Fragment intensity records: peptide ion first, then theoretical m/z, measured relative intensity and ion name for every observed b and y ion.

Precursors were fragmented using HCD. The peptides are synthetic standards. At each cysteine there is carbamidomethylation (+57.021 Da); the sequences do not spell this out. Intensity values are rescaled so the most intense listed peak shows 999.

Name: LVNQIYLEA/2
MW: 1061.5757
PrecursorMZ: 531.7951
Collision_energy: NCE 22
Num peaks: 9
213.160 112 b2
219.098 517 y2
332.182 257 y3
455.261 215 b4
495.245 294 y4
568.345 767 b5
731.409 999 b6
844.493 876 b7
973.535 252 b8

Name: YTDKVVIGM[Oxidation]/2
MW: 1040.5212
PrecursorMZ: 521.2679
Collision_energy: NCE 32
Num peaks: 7
166.053 903 y1
223.075 999 y2
265.118 115 b2
336.159 127 y3
380.145 49 b3
435.227 51 y4
508.240 122 b4

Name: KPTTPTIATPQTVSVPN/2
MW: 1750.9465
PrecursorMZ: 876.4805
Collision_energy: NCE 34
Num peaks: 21
133.061 54 y1
226.155 36 b2
230.114 999 y2
327.203 22 b3
329.182 40 y3
428.250 64 b4
456.263 15 b9²⁺
504.790 15 b10²⁺
568.819 42 b11²⁺
619.343 54 b12²⁺
626.351 22 b6
712.393 14 b14²⁺
739.435 107 b7
810.472 126 b8
911.520 490 b9
1008.572 14 b10
1136.631 95 b11
1237.679 20 b12
1336.747 24 b13
1423.779 19 b14
1522.848 22 b15

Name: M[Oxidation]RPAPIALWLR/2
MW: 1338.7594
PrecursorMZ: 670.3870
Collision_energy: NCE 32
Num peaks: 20
175.119 397 y1
288.203 20 y2
304.144 170 b2
377.207 45 b7²⁺
433.749 19 b8²⁺
434.774 118 y7²⁺
472.234 19 b4
474.282 28 y3
518.819 64 y9²⁺
587.366 32 y4
596.869 125 y10²⁺
658.404 38 y5
682.370 33 b6
753.408 63 b7
866.492 180 b8
868.540 213 y7
939.577 34 y8
1036.630 999 y9
1052.571 58 b9
1165.655 47 b10

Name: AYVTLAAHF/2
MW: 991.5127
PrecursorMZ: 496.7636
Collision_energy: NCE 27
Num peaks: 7
166.086 999 y1
235.108 996 b2
303.145 231 y2
445.219 256 y4
558.303 371 y5
659.351 886 y6
758.420 734 y7

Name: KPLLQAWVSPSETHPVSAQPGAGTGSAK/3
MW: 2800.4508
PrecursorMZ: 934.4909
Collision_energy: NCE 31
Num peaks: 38
147.113 137 y1
218.150 95 y2
226.155 135 b2
305.182 51 y3
339.239 162 b3
362.203 65 y4
452.323 196 b4
463.251 51 y5
520.273 156 y6
580.382 129 b5
614.320 276 y14²⁺
648.331 56 y8
651.419 224 b6
682.849 123 y15²⁺
733.373 92 y16²⁺
745.384 999 y9
787.920 214 b14²⁺
837.498 97 b7
841.411 63 y18²⁺
885.981 135 b16²⁺
889.937 183 y19²⁺
929.497 266 b17²⁺
933.453 246 y20²⁺
936.567 283 b8
944.480 162 y11
982.987 181 y21²⁺
1023.599 175 b9
1029.044 277 b19²⁺
1031.512 334 y12
1076.027 185 y22²⁺
1111.545 138 y23²⁺
1130.580 77 y13
1175.575 100 y24²⁺
1227.633 974 y14
1232.117 113 y25²⁺
1336.726 95 b12
1437.774 180 b13
1574.833 77 b14

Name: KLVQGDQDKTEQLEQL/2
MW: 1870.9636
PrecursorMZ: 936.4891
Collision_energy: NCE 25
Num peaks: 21
242.186 58 b2
260.160 287 y2
341.255 181 b3
389.203 119 y3
469.313 78 b4
502.287 68 y4
526.335 49 b5
630.346 115 y5
641.362 164 b6
685.849 127 b12²⁺
742.391 390 b13²⁺
806.912 753 b14²⁺
815.900 112 y14²⁺
870.942 999 b15²⁺
884.447 112 b8
988.531 73 y8
1012.542 109 b9
1231.616 85 y10
1242.632 81 b11
1370.691 75 b12
1483.775 82 b13

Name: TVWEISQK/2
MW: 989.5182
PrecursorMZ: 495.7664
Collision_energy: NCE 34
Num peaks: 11
147.113 93 y1
201.123 302 b2
275.171 104 y2
362.203 486 y3
387.203 222 b3
395.708 29 y6²⁺
475.287 397 y4
516.245 56 b4
604.330 308 y5
790.409 999 y6
889.478 13 y7

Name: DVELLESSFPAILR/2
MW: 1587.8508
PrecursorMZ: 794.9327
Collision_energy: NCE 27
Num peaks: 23
175.119 68 y1
215.103 291 b2
288.203 180 y2
344.145 999 b3
401.287 35 y3
457.229 862 b4
472.324 28 y4
510.280 8 y9²⁺
566.822 15 y10²⁺
569.377 624 y5
570.313 317 b5
623.364 22 y11²⁺
687.885 28 y12²⁺
699.356 197 b6
716.445 383 y6
786.388 103 b7
803.477 405 y7
873.420 19 b8
890.509 766 y8
1019.552 963 y9
1132.636 473 y10
1245.720 112 y11
1374.763 19 y12

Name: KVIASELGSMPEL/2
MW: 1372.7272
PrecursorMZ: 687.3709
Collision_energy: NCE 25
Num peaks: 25
132.102 30 y1
228.171 9 b2
261.145 14 y2
341.255 45 b3
358.197 999 y3
412.292 34 b4
443.256 4 b9²⁺
489.238 69 y4
499.324 22 b5
508.776 7 b10²⁺
557.302 33 b11²⁺
576.270 6 y5
621.824 53 b12²⁺
628.366 38 b6
633.291 23 y6
741.451 73 b7
746.375 22 y7
798.472 26 b8
875.418 10 y8
885.504 108 b9
962.450 13 y9
1016.544 604 b10
1033.487 15 y10
1146.571 9 y11
1242.640 36 b12

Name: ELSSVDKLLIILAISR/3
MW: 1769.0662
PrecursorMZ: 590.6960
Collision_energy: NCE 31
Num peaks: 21
175.119 243 y1
243.134 127 b2
262.151 96 y2
330.166 77 b3
336.724 45 y6²⁺
375.235 338 y3
446.272 948 y4
493.282 43 b9²⁺
549.824 53 b10²⁺
559.356 999 y5
606.366 236 b11²⁺
672.440 588 y6
720.961 106 y13²⁺
759.388 100 b7
764.477 500 y14²⁺
785.524 282 y7
872.472 139 b8
898.608 97 y8
985.556 247 b9
1098.641 185 b10
1211.725 77 b11